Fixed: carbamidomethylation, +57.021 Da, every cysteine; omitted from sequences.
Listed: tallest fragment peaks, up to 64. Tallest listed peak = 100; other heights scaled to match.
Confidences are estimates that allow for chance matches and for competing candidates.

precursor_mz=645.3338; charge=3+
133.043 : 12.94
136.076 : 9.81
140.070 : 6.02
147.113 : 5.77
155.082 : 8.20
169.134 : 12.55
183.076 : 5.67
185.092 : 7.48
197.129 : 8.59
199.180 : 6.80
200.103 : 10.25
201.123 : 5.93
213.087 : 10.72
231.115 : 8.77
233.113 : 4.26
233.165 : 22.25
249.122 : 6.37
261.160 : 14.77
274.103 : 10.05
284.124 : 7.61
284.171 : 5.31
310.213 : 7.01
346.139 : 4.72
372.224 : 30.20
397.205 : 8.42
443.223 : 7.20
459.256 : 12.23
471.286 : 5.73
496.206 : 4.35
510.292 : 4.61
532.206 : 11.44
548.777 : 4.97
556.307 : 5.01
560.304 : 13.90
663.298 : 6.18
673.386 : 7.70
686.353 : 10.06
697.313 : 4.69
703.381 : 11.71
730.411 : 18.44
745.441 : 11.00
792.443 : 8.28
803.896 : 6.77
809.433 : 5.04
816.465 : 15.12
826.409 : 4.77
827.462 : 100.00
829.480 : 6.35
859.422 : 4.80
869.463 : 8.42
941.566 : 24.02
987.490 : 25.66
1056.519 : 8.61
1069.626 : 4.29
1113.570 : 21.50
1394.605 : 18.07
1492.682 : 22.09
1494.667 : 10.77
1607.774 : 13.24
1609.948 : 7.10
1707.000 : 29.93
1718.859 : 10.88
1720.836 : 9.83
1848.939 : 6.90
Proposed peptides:
1. FILSGANIMCPGLTSPGAK	99%
Chemical formula: C85H140N22O25S2
Mass error: -0.3 ppm
Backbone bonds with an ion: 11 of 18
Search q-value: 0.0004
Organism: Nematostella vectensis
Neutral mass: 1932.980 Da
Peaks accounted for: 827.462: y9, 372.224: y4, 987.490: y10, 233.165: a2, 730.411: y8, 816.465: b8, 261.160: b2, 560.304: y6, 133.043: imm C(cam), 459.256: y5, 703.381: b7, 686.353: b7-NH3, 673.386: y7, 201.123: y2-NH3, 147.113: y1

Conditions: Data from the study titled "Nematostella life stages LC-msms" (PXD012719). The sample analysed here came from Nematostella vectensis. The digestion used trypsin. MS/MS acquired on Q Exactive. These are deconvoluted peaks, so an ion of higher charge, the precursor included, can appear at its 1+ m/z.